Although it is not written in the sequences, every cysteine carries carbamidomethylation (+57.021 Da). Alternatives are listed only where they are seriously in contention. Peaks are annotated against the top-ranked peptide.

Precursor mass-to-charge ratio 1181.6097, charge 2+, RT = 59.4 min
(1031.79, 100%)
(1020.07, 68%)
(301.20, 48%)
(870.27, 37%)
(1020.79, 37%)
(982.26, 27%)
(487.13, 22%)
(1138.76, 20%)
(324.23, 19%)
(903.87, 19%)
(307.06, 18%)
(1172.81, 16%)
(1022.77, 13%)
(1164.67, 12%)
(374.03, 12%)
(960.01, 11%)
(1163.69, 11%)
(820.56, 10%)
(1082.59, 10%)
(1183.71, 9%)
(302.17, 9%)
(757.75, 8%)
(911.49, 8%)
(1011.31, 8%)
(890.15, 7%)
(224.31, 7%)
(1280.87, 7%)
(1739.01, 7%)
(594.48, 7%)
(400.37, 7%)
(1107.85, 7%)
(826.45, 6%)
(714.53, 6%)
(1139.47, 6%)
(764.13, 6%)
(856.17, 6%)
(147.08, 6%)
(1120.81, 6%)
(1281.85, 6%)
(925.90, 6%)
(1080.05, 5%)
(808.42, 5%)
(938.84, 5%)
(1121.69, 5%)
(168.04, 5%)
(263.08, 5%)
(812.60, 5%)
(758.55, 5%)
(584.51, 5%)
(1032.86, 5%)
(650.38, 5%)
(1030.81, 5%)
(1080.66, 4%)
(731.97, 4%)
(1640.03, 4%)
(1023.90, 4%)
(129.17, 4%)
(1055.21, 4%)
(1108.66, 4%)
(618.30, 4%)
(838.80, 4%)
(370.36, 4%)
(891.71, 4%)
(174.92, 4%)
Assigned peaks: [(147.08, "y1"), (301.20, "y3"), (400.37, "y4"), (584.51, "y6"), (1082.59, "y10"), (757.75, "y14(2+)"), (1020.07, "y20(2+)"), (324.23, "b2"), (982.26, "b18(2+)"), (1031.79, "b19(2+)"), (129.17, "y1-H2O"), (714.53, "y7-NH3"), (307.06, "b2-NH3"), (1022.77, "b19-H2O(2+)"), (1172.81, "precursor-H2O(2+)")]
First choice: WHPGTNVGMGKDHTLFALVPGK
How sure: probable, 90%
Next best: nothing close
PTMs: none
Formula: C108H164N30O28S
Theoretical neutral mass: 2361.2052 Da
Precursor error: -0.2 ppm
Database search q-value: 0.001
Protein's organism: Methylorubrum extorquens
Precursor neutral mass: 2361.205 Da

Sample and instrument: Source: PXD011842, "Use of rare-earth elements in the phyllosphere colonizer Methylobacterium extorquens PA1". Biological source: Methylorubrum extorquens PA1. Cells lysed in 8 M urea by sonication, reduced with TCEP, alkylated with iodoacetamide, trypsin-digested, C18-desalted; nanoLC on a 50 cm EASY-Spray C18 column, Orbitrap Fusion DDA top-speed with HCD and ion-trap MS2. The sample: strain: PA1; material: bacterial cells. The protein sample was treated with trypsin for digestion. Acquired on Orbitrap Fusion with HCD. Expect fragment mass errors of up to 0.5 m/z.